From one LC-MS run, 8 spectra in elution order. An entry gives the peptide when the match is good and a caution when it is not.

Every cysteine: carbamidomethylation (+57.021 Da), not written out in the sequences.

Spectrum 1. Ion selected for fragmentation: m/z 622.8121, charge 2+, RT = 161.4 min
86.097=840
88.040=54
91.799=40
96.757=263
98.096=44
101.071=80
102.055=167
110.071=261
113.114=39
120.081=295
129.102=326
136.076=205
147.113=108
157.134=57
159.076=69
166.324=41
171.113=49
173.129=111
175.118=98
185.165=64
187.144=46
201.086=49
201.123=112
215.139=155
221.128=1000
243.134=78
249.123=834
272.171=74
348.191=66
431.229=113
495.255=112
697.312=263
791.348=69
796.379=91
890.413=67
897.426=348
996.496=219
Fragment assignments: 147.113 (y1), 495.255 (y4), 697.312 (y6), 796.379 (y7), 897.426 (y8), 996.496 (y9), 249.123 (b2), 348.191 (b3), 129.102 (y1-H2O), 431.229 (b4-H2O), 221.128 (a2), 173.129 (int(VT-CO)), 201.123 (int(VT)), 120.081 (imm(F))
Top candidate: TFVTVSN(+0.98)NSFK, fairly confident / TFVTVSNN(+0.98)SFK, doubtful
Mods: deamidation on N7 | Precursor error: +0.9 ppm | Share of listed intensity explained: 58% | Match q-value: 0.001

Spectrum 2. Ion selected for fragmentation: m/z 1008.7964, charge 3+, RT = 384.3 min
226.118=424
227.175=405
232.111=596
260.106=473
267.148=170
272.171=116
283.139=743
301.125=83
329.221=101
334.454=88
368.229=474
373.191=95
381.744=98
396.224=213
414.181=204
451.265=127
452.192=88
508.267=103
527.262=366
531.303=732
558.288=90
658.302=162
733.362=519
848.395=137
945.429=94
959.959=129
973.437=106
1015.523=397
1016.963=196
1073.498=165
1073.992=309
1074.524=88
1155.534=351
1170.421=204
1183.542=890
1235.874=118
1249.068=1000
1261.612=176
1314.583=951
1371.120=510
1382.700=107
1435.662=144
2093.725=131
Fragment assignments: 531.303 (y4), 733.362 (y6), 848.395 (y7), 1016.963 (y17++), 1073.498 (y18++), 1183.542 (y20++), 1249.068 (y21++), 1314.583 (y22++), 1371.120 (y23++), 283.139 (b3), 396.224 (b4), 527.262 (b5), 658.302 (b6), 1261.612 (b11), 368.229 (a4), 226.118 (int(PQ)), 373.191 (int(QIM)), 1073.992 (y18++ iso1)
Top candidate: GPQIMMGYLNRPEETANCLDSDGWLR with an M+1 precursor, fairly confident
Mods: only the fixed ones | Share of listed intensity explained: 64% | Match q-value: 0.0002

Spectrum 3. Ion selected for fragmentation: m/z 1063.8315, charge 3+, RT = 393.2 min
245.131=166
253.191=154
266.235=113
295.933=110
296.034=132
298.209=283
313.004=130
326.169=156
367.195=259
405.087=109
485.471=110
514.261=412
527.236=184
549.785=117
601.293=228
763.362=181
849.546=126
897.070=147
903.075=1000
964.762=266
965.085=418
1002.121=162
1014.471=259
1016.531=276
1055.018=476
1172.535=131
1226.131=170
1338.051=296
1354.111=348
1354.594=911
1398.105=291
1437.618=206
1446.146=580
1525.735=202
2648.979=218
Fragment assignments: 367.195 (y3), 514.261 (y4), 601.293 (y5), 1014.471 (y9), 1525.735 (y13), 763.362 (y13++), 1354.111 (y23++), 1446.146 (y25++), 1002.121 (y26+++), 298.209 (b3), 1437.618 (y25-NH3++)
Top candidate: IALPSPNDDEFYSVDHFNIGNELSFYGK with an M+1 precursor, tentative / IALPSPN(+0.98)DDEFYSVDHFNIGNELSFYGK, doubtful

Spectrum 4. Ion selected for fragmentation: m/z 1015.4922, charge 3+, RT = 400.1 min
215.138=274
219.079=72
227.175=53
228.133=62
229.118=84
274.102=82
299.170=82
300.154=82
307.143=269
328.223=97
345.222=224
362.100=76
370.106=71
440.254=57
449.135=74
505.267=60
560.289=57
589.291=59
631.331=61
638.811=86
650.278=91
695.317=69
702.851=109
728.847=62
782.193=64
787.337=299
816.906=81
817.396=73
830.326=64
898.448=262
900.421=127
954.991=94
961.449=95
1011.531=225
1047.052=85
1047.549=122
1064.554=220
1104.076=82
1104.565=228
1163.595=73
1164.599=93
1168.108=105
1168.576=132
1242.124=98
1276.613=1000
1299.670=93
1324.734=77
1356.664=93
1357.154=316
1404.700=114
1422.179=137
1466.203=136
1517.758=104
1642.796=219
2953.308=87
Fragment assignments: 307.143 (y2), 650.278 (y5), 787.337 (y6), 900.421 (y7), 695.317 (y11++), 215.138 (b2), 328.223 (b3), 1064.554 (b10), 1324.734 (b12), 1047.549 (b10-NH3), 898.448 (b16-H2O++)
Top candidate: TLLVVSHDQAFLDDVCTDIIHLDDCK with an M+2 precursor, fairly confident
Mods: only the fixed ones | Share of listed intensity explained: 26% | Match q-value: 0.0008

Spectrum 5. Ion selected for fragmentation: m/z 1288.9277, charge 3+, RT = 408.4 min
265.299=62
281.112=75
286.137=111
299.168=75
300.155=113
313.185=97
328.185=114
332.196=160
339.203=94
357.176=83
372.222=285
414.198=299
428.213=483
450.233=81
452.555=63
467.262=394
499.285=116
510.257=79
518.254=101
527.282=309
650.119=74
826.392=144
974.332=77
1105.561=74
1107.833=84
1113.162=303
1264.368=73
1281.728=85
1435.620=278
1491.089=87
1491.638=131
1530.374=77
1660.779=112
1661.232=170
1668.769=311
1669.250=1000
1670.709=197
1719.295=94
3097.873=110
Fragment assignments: 372.222 (y4), 826.392 (y7), 1435.620 (y24++), 1668.769 (y28++), 313.185 (b3), 428.213 (b4), 527.282 (b5), 510.257 (b5-NH3), 499.285 (a5), 328.185 (int(IDV)), 339.203 (int(PQL)), 357.176 (int(QID)), 467.262 (int(PQLQ))
Top candidate: AQIDVPQLQPLDVLMNIECCSVCHTDFFCPAGK with an M+2 precursor, doubtful / AQIDVPQLQ(+0.98)PLDVLMNIECCSVCHTDFFCPAGK with an M+1 precursor, doubtful / AQIDVPQ(+0.98)LQPLDVLMNIECCSVCHTDFFCPAGK with an M+1 precursor, doubtful

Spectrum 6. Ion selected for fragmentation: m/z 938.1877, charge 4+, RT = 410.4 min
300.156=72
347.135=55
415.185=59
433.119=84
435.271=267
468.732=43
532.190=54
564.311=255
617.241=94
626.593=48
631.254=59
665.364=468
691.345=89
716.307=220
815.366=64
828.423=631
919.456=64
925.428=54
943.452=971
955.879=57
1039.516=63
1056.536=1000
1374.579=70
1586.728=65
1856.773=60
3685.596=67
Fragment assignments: 435.271 (y3), 564.311 (y4), 665.364 (y5), 828.423 (y6), 943.452 (y7), 1056.536 (y8), 300.156 (b3), 415.185 (b4), 617.241 (b6), 716.307 (b7), 815.366 (b8), 925.428 (y7-H2O), 1039.516 (y8-NH3), 433.119 (int(DDSD))
Top candidate: AIDDSDVVNTVDEVLKEDDLDGDGYLDYTEFLR with an M+1 precursor, fairly confident
Mods: none | Share of listed intensity explained: 85% | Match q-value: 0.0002

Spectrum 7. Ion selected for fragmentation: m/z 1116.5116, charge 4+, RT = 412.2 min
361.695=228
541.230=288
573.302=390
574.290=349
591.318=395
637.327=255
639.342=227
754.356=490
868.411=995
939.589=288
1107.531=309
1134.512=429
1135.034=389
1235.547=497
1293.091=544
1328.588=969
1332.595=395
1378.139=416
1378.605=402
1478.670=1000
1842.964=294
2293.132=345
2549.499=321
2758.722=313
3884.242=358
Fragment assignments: 1134.512 (y19++), 1235.547 (y21++), 1293.091 (y22++), 1328.588 (y23++), 1378.139 (y24++), 591.318 (b5), 868.411 (b7), 1107.531 (y8-H2O), 573.302 (b5-H2O), 574.290 (b5-NH3)
Top candidate: QVYTVYNPAN(+0.98)GEAVAEVADMAEEDVAQVVDSAHQSFHQWR with an M+1 precursor, tentative

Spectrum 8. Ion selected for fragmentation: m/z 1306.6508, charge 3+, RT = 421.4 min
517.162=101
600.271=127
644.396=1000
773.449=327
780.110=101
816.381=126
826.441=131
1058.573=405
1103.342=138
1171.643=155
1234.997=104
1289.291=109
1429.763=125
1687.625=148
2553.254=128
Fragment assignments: 644.396 (y6), 773.449 (y7), 1058.573 (y10), 1171.643 (y11), 816.381 (b8), 600.271 (int(PMLEE))
Top candidate: IGSNLEDSLPMLEELILTCNNMQELGDIEPLSTVK with an M+2 precursor, tentative

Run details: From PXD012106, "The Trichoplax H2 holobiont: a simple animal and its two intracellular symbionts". Sample origin: Trichoplax sp. H2. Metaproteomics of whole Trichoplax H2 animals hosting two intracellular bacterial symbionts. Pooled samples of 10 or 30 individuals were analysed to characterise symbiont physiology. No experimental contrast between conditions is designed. Conditions of this sample: material: whole animals. The protease used was trypsin. Measured on Q Exactive (HCD).